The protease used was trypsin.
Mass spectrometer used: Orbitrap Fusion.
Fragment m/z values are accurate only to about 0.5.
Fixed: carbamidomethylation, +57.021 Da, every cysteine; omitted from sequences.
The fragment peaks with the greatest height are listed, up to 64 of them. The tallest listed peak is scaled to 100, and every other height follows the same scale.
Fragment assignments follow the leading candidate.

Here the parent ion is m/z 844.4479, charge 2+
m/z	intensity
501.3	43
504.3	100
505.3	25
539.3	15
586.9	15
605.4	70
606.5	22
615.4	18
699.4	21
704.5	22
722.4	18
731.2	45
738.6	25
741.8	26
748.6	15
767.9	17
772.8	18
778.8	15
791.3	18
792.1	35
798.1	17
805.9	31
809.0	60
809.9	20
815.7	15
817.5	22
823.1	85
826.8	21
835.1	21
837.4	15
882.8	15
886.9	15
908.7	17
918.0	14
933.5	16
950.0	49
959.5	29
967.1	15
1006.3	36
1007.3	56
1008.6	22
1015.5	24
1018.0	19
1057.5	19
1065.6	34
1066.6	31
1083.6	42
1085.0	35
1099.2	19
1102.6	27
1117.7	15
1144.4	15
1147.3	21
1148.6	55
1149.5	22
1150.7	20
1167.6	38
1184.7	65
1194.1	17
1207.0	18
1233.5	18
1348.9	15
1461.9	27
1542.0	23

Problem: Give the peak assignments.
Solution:
y(4)	504.3
y(5)	605.4
y(6)	704.5
y(7)	817.5
y(10)	1117.7
y(13)^2	731.2
b(10)	1083.6
b(11)	1184.7
b(14)	1542.0
b(10)-H2O	1065.6
y(4) 13C	505.3
y(5) 13C	606.5

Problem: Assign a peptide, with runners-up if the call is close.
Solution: NLLDDGQDIVTPLFK
Posterior probability: 0.99